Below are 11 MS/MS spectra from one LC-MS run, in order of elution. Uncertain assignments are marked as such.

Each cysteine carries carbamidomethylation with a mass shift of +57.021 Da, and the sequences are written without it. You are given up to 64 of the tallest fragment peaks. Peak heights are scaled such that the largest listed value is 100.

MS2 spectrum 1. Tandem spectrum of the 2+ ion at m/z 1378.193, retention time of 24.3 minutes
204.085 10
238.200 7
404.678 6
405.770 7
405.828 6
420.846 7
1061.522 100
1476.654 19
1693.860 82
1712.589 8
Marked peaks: 1693.860 -> y13, 1061.522 -> b9
Candidate peptides:
- LCHGLYGIFTPDQHLRFLEFYK as its M+1 isotope 50%

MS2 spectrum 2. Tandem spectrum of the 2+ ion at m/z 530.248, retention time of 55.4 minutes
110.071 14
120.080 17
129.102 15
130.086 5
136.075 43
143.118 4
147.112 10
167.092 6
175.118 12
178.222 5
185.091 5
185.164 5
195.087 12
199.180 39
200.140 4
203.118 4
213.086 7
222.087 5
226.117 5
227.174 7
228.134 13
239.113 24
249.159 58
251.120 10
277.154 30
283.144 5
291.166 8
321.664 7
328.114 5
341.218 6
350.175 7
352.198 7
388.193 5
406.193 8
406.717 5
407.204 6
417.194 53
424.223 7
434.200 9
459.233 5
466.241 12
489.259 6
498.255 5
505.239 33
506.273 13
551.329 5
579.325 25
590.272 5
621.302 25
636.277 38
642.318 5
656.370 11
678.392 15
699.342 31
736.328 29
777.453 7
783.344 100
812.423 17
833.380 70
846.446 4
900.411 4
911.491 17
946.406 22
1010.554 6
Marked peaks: 175.118 -> y1, 434.200 -> y4, 505.239 -> y5, 636.277 -> y6, 783.344 -> y7, 946.406 -> y8, 277.154 -> b2, 424.223 -> b3, 249.159 -> a2, 120.080 -> imm F, 136.075 -> imm Y
Candidate peptides:
- IYFMAGS[+27.9949]SR 45%
- IYFMAGSS[+27.9949]R 45%
These differ only in where the modification sits.

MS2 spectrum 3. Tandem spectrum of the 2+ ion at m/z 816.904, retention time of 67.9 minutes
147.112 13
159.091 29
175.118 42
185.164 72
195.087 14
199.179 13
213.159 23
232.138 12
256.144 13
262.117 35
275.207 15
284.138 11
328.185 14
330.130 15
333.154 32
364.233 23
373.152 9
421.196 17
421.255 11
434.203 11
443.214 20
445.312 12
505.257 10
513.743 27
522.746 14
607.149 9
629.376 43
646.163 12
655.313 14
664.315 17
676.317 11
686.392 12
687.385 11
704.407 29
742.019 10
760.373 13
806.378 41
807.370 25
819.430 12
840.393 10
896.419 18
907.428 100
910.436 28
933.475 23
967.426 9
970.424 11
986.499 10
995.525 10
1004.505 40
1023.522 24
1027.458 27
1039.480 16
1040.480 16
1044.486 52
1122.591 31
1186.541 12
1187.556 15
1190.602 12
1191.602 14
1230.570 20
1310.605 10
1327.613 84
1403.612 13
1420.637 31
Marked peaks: 147.112 -> y1, 275.207 -> y2, 445.312 -> y4, 704.407 -> y6, 819.430 -> y7, 933.475 -> y8, 1004.505 -> y9, 1190.602 -> y10, 1420.637 -> y12, 213.159 -> b2, 328.185 -> b3, 443.214 -> b4, 687.385 -> y6-NH3, 986.499 -> y9-H2O, 1403.612 -> y12-NH3, 185.164 -> a2, 330.130 -> internal-VDD, 373.152 -> internal-DWA, 159.091 -> imm W, 1191.602 -> y10 13C
Candidate peptides:
- IVDDWANDGW[+15.9949]GLKK 75%

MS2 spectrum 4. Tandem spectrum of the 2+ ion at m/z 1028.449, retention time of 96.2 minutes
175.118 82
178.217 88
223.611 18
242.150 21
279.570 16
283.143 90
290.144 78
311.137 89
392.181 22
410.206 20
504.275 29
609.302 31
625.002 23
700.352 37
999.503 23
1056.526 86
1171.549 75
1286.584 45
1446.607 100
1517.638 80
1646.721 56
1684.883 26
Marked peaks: 175.118 -> y1, 290.144 -> y2, 504.275 -> y4, 999.503 -> y9, 1056.526 -> y10, 1171.549 -> y11, 1286.584 -> y12, 1446.607 -> y13, 1517.638 -> y14, 311.137 -> b2, 410.206 -> b3, 283.143 -> a2, 392.181 -> internal-YVE
Candidate peptides:
- FYVEACDDGAD[-18.0106]DVLTIDR 45%
- FYVEACDDGADD[-18.0106]VLTIDR 45%
These differ only in where the modification sits.

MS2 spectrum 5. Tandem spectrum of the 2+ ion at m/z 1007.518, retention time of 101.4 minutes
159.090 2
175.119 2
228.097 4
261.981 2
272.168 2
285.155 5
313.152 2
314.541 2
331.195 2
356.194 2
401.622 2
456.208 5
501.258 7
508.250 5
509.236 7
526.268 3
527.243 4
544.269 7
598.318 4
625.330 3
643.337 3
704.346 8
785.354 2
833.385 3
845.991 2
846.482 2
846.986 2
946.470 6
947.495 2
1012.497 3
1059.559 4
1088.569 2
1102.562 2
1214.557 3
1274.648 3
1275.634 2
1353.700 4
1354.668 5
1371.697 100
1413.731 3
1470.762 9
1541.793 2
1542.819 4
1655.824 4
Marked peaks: 175.119 -> y1, 704.346 -> y6, 833.385 -> y7, 946.470 -> y8, 1059.559 -> y9, 1274.648 -> y11, 1371.697 -> y12, 1470.762 -> y13, 1541.793 -> y14, 1655.824 -> y15, 544.269 -> b6, 643.337 -> b7, 501.258 -> y4-H2O, 1353.700 -> y12-H2O, 1354.668 -> y12-NH3, 228.097 -> b3-H2O, 456.208 -> b5-NH3, 527.243 -> b6-NH3, 625.330 -> b7-H2O, 285.155 -> internal-GLN, 313.152 -> internal-PSQ, 159.090 -> imm W
Candidate peptides:
- STGLNAVPSQILEGQW[+15.9949]AAR 70%

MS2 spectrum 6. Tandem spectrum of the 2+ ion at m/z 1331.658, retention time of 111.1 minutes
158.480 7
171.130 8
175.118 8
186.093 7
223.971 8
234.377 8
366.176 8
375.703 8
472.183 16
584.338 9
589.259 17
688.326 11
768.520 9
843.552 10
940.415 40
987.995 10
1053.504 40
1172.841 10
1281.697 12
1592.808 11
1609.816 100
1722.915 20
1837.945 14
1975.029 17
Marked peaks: 175.118 -> y1, 1281.697 -> y11, 1609.816 -> y15, 1722.915 -> y16, 1837.945 -> y17, 1975.029 -> y18, 987.995 -> y18++, 589.259 -> b6, 688.326 -> b7, 940.415 -> b9, 1053.504 -> b10, 1592.808 -> y15-NH3, 472.183 -> b5-H2O, 366.176 -> internal-HDI
Candidate peptides:
- TD[-18.0106]GSFVVHDIPSGSYVVEVVSPAYR 25%
- T[-18.0106]DGSFVVHDIPSGSYVVEVVSPAYR 10%
- TDGS[-18.0106]FVVHDIPSGSYVVEVVSPAYR 5%
These differ only in where the modification sits.

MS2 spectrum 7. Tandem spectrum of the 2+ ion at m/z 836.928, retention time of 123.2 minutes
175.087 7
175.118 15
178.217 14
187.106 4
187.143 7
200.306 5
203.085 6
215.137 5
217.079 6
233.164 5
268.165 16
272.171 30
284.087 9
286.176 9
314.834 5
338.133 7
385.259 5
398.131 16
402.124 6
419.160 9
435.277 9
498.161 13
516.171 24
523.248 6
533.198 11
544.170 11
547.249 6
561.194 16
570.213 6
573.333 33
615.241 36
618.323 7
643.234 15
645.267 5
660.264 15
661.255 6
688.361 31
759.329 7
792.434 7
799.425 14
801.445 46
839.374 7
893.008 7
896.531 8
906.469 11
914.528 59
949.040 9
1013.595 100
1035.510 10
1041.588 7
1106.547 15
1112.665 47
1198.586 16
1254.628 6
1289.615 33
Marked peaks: 175.118 -> y1, 272.171 -> y2, 385.259 -> y3, 573.333 -> y5, 688.361 -> y6, 801.445 -> y7, 914.528 -> y8, 1013.595 -> y9, 1112.665 -> y10, 284.087 -> b3, 398.131 -> b4, 561.194 -> b5, 660.264 -> b6, 759.329 -> b7, 544.170 -> b5-NH3, 643.234 -> b6-NH3, 533.198 -> a5, 187.143 -> internal-TL-CO, 215.137 -> internal-TL
Candidate peptides:
- D[-18.0106]GENYVVLLDSTLPR 80%
- DGE[-18.0106]NYVVLLDSTLPR 5%
These differ only in where the modification sits.

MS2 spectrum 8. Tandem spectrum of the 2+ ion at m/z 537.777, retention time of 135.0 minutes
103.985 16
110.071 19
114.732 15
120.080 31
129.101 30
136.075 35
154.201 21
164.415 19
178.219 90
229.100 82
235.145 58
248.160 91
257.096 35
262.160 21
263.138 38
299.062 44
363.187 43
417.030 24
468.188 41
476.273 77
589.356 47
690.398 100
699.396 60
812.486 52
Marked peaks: 363.187 -> y3, 476.273 -> y4, 129.101 -> y1-H2O
Candidate peptides:
- KEGPGEITDK as its M+1 isotope 55%

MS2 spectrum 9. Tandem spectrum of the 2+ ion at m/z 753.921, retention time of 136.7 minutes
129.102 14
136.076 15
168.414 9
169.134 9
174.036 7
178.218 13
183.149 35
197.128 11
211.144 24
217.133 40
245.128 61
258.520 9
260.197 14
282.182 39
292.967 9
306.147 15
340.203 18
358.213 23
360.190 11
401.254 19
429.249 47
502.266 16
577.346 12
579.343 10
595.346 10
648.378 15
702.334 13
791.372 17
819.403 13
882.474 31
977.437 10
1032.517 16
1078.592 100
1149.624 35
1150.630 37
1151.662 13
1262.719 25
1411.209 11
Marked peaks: 260.197 -> y2, 577.346 -> y5, 648.378 -> y6, 882.474 -> y8, 1078.592 -> y10, 1149.624 -> y11, 1262.719 -> y12, 245.128 -> b2, 358.213 -> b3, 429.249 -> b4, 129.102 -> y1-H2O, 340.203 -> b3-H2O, 217.133 -> a2, 401.254 -> a4, 169.134 -> internal-PV-CO, 183.149 -> internal-PI-CO, 197.128 -> internal-PV, 211.144 -> internal-PI, 282.182 -> internal-PIA, 306.147 -> internal-YAA, 360.190 -> internal-PVY, 502.266 -> internal-PVYAA, 136.076 -> imm Y, 1150.630 -> y11 13C
Candidate peptides:
- FPIAPVYAASMVLK 99%
Matched intensity: 81%; Termini: one end was not made by the enzyme; Order not fixed by the main ion series: F1-P2, P5-V6, Y7-A8, S10-V12, L13-K14

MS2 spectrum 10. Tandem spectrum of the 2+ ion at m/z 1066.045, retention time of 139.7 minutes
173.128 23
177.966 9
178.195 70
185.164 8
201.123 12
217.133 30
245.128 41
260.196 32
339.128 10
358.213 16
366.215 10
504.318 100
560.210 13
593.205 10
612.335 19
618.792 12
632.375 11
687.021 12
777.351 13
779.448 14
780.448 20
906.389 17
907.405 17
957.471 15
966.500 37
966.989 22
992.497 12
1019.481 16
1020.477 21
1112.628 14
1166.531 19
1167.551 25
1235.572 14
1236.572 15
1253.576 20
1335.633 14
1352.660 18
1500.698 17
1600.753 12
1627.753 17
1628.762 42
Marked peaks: 260.196 -> y2, 504.318 -> y4, 632.375 -> y6, 779.448 -> y7, 1112.628 -> y10, 201.123 -> b2, 777.351 -> b8, 906.389 -> b9, 1019.481 -> b10, 1166.531 -> b11, 1253.576 -> b12, 1352.660 -> b13, 1627.753 -> b16, 957.471 -> y18-NH3++, 1235.572 -> b12-H2O, 173.128 -> a2, 217.133 -> internal-PF-CO, 245.128 -> internal-PF, 358.213 -> internal-PFL, 1236.572 -> b12-H2O 13C
Candidate peptides:
- TVIGD[-18.0106]HGDELFSVFGAPFLK 45%
- TVIGDHGD[-18.0106]ELFSVFGAPFLK 35%
These differ only in where the modification sits.

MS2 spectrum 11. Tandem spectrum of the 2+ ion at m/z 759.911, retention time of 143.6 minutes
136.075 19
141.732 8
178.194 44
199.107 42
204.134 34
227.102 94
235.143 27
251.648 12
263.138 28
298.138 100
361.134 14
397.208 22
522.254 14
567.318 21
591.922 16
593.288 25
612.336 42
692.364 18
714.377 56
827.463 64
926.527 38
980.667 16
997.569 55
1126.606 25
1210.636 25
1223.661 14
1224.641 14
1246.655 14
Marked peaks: 204.134 -> y2, 567.318 -> y5, 714.377 -> y6, 827.463 -> y7, 926.527 -> y8, 997.569 -> y9, 1126.606 -> y10, 1223.661 -> y11, 612.336 -> y11++, 522.254 -> b5, 593.288 -> b6, 692.364 -> b7, 199.107 -> internal-PE-CO, 227.102 -> internal-PE, 235.143 -> internal-YV-CO, 263.138 -> internal-YV, 298.138 -> internal-APE, 397.208 -> internal-PEAV, 136.075 -> imm Y
Candidate peptides:
- [-18.0106]-ELAPEAVLFTYVGK 70%

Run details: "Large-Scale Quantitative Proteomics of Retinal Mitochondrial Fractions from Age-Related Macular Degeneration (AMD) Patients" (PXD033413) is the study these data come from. Organism(s): Homo sapiens. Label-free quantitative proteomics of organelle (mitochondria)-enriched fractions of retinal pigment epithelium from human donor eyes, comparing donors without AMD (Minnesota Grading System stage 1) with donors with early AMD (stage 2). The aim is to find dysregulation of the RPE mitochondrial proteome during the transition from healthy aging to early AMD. The sample: material: retinal pigment epithelium, organelle-enriched fraction; clinical group: no AMD (Minnesota Grading System stage 1). The proteins had been digested by trypsin. Mass spectrometer: Orbitrap Fusion Lumos.